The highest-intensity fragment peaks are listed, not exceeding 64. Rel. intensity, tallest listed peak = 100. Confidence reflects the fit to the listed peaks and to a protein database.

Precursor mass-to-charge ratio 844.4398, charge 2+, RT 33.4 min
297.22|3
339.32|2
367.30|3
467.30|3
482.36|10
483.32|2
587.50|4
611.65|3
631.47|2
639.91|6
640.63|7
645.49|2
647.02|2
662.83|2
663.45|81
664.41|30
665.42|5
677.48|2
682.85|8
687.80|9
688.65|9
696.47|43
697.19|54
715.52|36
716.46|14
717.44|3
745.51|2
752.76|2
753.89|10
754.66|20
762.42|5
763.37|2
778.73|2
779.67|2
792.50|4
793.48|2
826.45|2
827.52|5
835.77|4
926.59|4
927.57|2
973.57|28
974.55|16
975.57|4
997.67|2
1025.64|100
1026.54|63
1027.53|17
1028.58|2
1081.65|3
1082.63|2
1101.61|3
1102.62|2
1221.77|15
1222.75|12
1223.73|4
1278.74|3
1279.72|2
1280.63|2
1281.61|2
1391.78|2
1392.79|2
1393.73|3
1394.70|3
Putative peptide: RIGPYQPNVPVGIDY (prob. 99%)
Formula: C78H118N20O22
Mass error: -4.7 ppm
Matched intensity: 69%
Backbone bonds with an ion: 8 of 14
Protein: Matrin-3 (MATR3, P43243)
Residues: 780-794
Ions assigned:
297.22 y2
467.30 y4
587.50 b5
645.49 y6-H2O
663.45 y6
664.41 y6 M+1
696.47 b13^2
715.52 b6
716.46 b6 M+1
753.89 b14^2
762.42 y7
763.37 y7 M+1
926.59 b8
927.57 b8 M+1
973.57 y9
974.55 y9 M+1
1025.64 b9
1026.54 b9 M+1
1101.61 y10
1102.62 y10 M+1
1221.77 b11
1222.75 b11 M+1
1278.74 b12
1279.72 b12 M+1
1391.78 b13
1392.79 b13 M+1

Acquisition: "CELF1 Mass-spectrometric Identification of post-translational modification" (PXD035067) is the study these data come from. Sample species: Homo sapiens. Recorded for this sample: strain: MCF-10A; material: cells, GFP-CELF1 immunoprecipitate gel band; genotype: overexpression of GFP-tagged wild-type CELF1; extract: chymotrypsin digest. The proteins had been digested by chymotrypsin. Recorded with CID fragmentation (instrument: Orbitrap Fusion Lumos). Fragments were measured at unit resolution, so match them within 0.5 m/z.